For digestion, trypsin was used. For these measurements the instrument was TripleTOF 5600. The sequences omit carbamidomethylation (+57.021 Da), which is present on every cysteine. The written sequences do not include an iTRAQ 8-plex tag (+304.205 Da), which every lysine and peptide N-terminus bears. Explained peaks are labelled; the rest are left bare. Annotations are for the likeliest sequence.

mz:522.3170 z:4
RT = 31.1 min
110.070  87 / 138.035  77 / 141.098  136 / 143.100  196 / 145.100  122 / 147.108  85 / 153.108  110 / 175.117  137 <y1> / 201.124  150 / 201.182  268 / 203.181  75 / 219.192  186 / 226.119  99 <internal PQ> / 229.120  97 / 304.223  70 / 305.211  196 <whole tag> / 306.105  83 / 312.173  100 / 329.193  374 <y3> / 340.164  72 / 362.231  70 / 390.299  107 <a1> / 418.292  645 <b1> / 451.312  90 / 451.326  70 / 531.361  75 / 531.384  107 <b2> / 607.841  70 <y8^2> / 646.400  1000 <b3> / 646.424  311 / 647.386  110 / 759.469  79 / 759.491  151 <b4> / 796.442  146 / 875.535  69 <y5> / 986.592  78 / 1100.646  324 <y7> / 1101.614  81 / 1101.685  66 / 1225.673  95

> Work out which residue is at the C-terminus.
Arginine, symbol R.

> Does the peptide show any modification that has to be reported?
No.

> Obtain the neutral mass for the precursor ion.
Mass (neutral) 2085.239 Da, computed as (m/z − 1.00728) × 4.

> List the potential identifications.
LIDILNPQNKPGR
Match confidence: 99%

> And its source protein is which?
Phospho-2-dehydro-3-deoxyheptonate aldolase (Ahy_B07g086167, A0A444Y924), residues 387 to 399; it is shared, with other genes numbering 1.

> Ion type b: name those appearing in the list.
b1, b2, b3 and b4.